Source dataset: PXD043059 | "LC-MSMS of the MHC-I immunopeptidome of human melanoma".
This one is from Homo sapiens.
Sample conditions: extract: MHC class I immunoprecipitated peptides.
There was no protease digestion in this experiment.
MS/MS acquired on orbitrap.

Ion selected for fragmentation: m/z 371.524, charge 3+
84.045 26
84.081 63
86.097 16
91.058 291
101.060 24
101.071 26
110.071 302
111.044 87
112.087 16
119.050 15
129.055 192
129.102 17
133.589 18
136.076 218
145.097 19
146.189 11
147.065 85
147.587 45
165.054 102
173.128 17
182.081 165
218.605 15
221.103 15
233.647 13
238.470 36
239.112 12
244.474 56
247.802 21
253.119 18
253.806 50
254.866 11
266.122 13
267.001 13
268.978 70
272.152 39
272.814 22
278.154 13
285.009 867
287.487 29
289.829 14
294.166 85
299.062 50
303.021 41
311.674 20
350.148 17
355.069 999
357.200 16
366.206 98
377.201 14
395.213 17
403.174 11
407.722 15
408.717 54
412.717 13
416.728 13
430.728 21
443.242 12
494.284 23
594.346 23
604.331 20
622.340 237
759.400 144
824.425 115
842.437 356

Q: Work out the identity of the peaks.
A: y1 182.081 | y2 253.119 | b2 294.166 | b2(2+) 147.587 | b3 395.213 | b4 494.284 | b5 622.340 | b5(2+) 311.674 | b6 759.400 | b7(2+) 430.728 | b3-18 377.201 | b5-18 604.331 | b7-18 842.437 | a5 594.346 | imm Q-17 84.045 | imm Q 101.071 | imm H 110.071 | imm R-17 112.087 | imm Y 136.076

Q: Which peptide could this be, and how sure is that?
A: RHTVQHTAY
Confidence: 99%
Other candidates: none

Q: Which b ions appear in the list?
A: b2, b3, b4, b5, b6 and b7.